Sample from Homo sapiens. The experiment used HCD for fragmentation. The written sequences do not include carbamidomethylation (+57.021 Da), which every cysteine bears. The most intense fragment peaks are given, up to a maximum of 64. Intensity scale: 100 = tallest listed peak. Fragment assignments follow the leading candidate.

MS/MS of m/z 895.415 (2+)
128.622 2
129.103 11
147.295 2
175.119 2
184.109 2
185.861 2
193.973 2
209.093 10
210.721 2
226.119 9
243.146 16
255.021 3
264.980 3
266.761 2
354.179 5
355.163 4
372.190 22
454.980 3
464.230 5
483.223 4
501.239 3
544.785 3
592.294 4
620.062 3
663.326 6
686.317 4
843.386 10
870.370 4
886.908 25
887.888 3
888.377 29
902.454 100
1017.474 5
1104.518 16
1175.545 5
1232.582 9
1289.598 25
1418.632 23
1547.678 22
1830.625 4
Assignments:
175.119,y1
226.119,b2-NH3
243.146,b2
354.179,b3-H2O
355.163,b3-NH3
372.190,b3
464.230,y4
483.223,b4-H2O
501.239,b4
592.294,y5
663.326,y6
686.317,b7
870.370,b9-H2O
886.908,prec-NH3 2+
888.377,b9
902.454,y9
1017.474,y10
1104.518,y11
1175.545,y12
1232.582,y13
1289.598,y14
1418.632,y15
1547.678,y16
Sequences that fit:
#1 NKEEGGASDPAAAQGMTR (99%)
Modified residues: none
Molecular formula: C70H116N24O29S
Calculated mass: 1788.8061 Da
Explained intensity: 84%
Protein: Complexin-4 (CPLX4, Q7Z7G2)
Protein positions: 25-42
Species: Homo sapiens
Neutral mass: 1788.815 Da
Residues the ladder does not order: N1-K2, P10-A12, G15-T17